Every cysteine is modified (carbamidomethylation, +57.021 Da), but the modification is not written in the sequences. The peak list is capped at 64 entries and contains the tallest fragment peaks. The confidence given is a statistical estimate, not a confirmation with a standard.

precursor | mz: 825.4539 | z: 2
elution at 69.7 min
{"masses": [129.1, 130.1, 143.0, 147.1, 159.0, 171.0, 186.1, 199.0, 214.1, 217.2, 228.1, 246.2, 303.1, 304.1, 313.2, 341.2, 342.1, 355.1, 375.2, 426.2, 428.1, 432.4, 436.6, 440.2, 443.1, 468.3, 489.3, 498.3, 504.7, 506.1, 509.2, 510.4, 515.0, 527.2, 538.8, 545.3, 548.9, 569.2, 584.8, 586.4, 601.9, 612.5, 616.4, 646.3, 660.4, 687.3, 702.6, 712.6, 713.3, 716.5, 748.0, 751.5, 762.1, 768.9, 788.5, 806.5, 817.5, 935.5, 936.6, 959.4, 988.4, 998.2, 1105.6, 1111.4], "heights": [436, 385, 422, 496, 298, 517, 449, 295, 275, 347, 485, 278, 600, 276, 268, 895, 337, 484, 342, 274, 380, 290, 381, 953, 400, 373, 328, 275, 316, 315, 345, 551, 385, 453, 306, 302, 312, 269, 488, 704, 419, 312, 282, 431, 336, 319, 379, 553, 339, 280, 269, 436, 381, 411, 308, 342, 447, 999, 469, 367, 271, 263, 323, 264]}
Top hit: LLNVVDHATTPWGVK
ID confidence: 99%
Alternatives: none
Chemical formula: C76H120N20O21 | Calculated monoisotopic mass: 1648.8937 Da | Share of listed intensity explained: 30% | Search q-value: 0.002 | Precursor neutral mass: 1648.893 Da | Stretches of unproven order: D6-A8
Ions assigned:
ion	m/z
b4	440.2
b3	341.2
y5	586.4
y3	303.1
y13(2+)	712.6
y1	147.1
y1-H2O	129.1
y14(2+)	768.9
y4	489.3
y6	687.3
y7	788.5
immonium W	159.0
a2	199.0
y2	246.2
y5-NH3	569.2
a3	313.2
y10	1111.4

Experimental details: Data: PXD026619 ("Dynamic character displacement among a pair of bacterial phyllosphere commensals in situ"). The study's record names Rhizobium sp. Leaf68 and Sphingomonas sp. Leaf257. The protease here was trypsin. Fragment spectra were generated by HCD and measured on Orbitrap Fusion. The fragment scans are low resolution (about ±0.5 m/z).